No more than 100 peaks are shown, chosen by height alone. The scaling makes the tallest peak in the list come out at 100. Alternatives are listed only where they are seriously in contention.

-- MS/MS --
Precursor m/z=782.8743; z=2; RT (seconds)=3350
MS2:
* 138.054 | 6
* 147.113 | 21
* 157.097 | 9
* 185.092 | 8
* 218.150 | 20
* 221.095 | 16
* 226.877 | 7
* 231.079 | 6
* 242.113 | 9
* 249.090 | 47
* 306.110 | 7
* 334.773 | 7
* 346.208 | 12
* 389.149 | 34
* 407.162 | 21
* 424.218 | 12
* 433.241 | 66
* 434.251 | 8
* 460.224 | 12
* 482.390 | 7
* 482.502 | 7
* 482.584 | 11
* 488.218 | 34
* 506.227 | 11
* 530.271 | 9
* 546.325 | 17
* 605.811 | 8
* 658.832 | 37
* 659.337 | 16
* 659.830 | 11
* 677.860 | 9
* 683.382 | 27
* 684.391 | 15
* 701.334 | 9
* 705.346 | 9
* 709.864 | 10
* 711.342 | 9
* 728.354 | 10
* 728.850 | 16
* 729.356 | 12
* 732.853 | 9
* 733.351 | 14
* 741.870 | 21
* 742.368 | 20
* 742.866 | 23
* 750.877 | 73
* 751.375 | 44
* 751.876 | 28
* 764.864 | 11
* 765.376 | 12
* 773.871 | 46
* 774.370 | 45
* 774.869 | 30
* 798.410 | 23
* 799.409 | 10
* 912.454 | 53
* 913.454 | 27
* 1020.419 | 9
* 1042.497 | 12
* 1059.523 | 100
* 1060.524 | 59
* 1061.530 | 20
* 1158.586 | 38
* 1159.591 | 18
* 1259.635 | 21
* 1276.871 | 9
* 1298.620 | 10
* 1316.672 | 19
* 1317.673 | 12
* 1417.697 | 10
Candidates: {"M(ox)TGTVFNDHISQAK": 0.99}
Modified residues: oxidation on M1; Precursor mass error: -0.7 ppm; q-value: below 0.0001; Organism: [Clostridium] asparagiforme; Precursor neutral mass: 1563.734 Da; Stretches of unproven order: none
Peak identities:
- 147.113: y1
- 185.092: b2-CH4SO
- 218.150: y2
- 221.095: a2
- 231.079: b2-H2O
- 242.113: b3-CH4SO
- 249.090: b2
- 306.110: b3
- 346.208: y3
- 389.149: b4-H2O
- 407.162: b4
- 433.241: y4
- 488.218: b5-H2O
- 506.227: b5
- 546.325: y5
- 658.832: y12 2+
- 659.337: y12 2+ 13C
- 683.382: y6
- 684.391: y6 13C
- 750.877: precursor-CH4SO 2+
- 751.375: precursor-CH4SO 2+ 13C
- 751.876: precursor-CH4SO 2+ 13C2
- 773.871: precursor-H2O 2+
- 774.370: precursor-H2O 2+ 13C
- 774.869: precursor-H2O 2+ 13C2
- 798.410: y7
- 799.409: y7 13C
- 912.454: y8
- 913.454: y8 13C
- 1042.497: y9-NH3
- 1059.523: y9
- 1060.524: y9 13C
- 1061.530: y9 13C2
- 1158.586: y10
- 1159.591: y10 13C
- 1259.635: y11
- 1417.697: y13

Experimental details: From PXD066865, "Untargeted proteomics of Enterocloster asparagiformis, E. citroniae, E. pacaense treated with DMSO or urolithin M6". Experimental condition: material: cell lysate; treatment: vehicle (DMSO); time: 4 h. The peptides result from digestion with trypsin. Spectrometer: Orbitrap Fusion.